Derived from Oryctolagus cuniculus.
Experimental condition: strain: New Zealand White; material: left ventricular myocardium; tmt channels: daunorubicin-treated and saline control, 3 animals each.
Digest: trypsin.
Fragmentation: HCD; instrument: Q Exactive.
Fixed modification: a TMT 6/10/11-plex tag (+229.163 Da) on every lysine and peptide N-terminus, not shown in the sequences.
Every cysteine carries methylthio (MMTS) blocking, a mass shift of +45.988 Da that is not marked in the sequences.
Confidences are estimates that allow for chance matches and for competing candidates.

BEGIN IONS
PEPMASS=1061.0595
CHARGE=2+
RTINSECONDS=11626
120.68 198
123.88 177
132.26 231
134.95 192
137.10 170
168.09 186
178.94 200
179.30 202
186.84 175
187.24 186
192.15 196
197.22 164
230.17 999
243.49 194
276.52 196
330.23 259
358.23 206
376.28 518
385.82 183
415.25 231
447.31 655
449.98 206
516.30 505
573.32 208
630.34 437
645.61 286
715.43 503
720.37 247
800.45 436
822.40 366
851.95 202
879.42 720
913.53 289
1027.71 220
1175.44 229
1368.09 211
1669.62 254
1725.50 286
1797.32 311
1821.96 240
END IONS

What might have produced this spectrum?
{"GAGTGGLGLTVEGPCEAK": "99%"}

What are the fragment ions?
[(376.28, "y1"), (447.31, "y2"), (822.40, "y5"), (879.42, "y6"), (358.23, "b2"), (415.25, "b3"), (516.30, "b4"), (573.32, "b5"), (630.34, "b6"), (800.45, "b8"), (913.53, "b9"), (330.23, "a2"), (230.17, "cleaved tag")]

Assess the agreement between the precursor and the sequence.
Computed m/z 1061.0579, giving +1.6 ppm error.